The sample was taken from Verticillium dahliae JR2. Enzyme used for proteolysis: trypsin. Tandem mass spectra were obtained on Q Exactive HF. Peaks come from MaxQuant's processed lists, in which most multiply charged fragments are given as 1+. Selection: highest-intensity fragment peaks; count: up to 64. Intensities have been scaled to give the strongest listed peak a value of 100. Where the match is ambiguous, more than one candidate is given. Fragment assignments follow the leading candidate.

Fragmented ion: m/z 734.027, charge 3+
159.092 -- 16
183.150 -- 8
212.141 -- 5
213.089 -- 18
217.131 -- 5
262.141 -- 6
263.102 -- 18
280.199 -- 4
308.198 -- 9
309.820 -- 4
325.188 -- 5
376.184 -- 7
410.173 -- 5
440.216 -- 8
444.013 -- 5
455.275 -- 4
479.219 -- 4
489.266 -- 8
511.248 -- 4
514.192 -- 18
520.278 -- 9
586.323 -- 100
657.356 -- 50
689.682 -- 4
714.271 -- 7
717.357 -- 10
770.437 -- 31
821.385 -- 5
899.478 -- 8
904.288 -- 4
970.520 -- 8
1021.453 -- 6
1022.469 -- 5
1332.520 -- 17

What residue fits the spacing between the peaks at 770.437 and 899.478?
gap=129.041; residue=glutamate (E); residue mass=129.043

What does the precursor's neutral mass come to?
It is 2199.059 Da, since (m/z − 1.00728) × 3 gives that value.

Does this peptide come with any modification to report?
No reportable modification.

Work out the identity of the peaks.
262.141 (y2); 376.184 (y3); 489.266 (y4); 586.323 (y5); 657.356 (y6); 770.437 (y7); 899.478 (y8); 970.520 (y9); 263.102 (b2); 410.173 (b3); 717.357 (b6); 213.089 (internal PD); 308.198 (internal PPL); 325.188 (internal PLN); 440.216 (internal PLND); 514.192 (internal PDWD); 520.278 (internal PPLPD); 714.271 (internal PDWDAE); 159.092 (imm(W))

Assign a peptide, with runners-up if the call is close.
* FDFPPLPDWDAEIAPLNDK | 99%

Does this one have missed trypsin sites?
None were missed.

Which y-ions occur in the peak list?
y2, y3, y4, y5, y6, y7, y8 and y9.

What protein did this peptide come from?
Fatty acid synthase subunit alpha (BJF96_g3445, A0AA45ANV7), residues 961 to 979; number of other genes with the same peptide: 1.